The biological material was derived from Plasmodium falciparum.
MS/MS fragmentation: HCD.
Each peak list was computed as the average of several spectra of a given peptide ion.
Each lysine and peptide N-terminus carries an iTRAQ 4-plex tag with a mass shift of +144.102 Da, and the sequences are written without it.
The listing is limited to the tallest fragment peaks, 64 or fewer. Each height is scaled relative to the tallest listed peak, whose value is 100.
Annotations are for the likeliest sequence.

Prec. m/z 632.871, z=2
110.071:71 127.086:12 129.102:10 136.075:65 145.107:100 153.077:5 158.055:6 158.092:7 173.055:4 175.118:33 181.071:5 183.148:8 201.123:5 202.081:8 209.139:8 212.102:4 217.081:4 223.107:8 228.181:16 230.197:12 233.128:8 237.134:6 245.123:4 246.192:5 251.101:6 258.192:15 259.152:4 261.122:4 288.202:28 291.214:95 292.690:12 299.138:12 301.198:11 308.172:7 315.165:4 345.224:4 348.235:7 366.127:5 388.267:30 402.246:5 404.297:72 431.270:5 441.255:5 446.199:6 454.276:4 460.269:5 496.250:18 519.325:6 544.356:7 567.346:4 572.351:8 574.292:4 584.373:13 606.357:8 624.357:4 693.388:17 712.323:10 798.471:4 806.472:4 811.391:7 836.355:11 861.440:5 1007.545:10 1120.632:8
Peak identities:
m/z 291.21: y1 +K
m/z 404.30: y2 +L
m/z 519.33: y3 +D
m/z 606.36: y4 +S
m/z 693.39: y5 +S
m/z 806.47: y6 +I
m/z 1007.55: y8 +SN
m/z 258.19: b1 +I
m/z 345.22: b2 +S
m/z 572.35: b4 +NI
m/z 861.44: b7 +SSD
m/z 441.26: b3-H2O
m/z 230.20: a1
m/z 431.27: a3
m/z 544.36: a4
m/z 624.36: precursor-NH3++
m/z 315.17: internal SNI
m/z 145.11: intact tag
Rank 1: ISNISSDLK [99%]
Modified residues: only the fixed ones; Calculated mass: 1263.7278 Da; Cleavages seen: 8 of 8; Order taken from the database: none